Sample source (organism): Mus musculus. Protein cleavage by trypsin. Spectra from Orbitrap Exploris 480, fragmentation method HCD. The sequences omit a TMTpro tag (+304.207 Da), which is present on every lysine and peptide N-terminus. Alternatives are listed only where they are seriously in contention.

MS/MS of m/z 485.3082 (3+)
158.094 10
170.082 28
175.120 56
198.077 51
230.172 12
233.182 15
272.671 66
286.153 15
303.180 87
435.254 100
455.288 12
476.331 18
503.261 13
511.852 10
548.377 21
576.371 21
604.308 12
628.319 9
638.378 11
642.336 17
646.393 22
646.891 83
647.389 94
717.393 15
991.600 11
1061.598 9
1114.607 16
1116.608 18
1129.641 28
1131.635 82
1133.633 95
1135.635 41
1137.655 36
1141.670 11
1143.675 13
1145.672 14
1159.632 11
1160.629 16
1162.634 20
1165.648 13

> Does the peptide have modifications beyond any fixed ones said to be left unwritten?
No, there is none to report.

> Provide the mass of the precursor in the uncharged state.
With 1.00728 as the proton mass, (m/z − 1.00728) × 3 = 1452.903 Da.

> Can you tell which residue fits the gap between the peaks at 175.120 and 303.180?
The distance between the peaks is 128.060, which fits the residue mass of glutamine (Q), 128.059.

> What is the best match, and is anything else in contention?
KLTAEQR 99%

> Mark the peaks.
y(1)-NH3 = 158.09; y(1) = 175.12; y(2)-NH3 = 286.15; y(2) = 303.18; b(3)++ = 476.33; y(4) = 503.26; b(4)++ = 511.85; b(5)++ = 576.37; y(5) = 604.31; y(6) = 717.39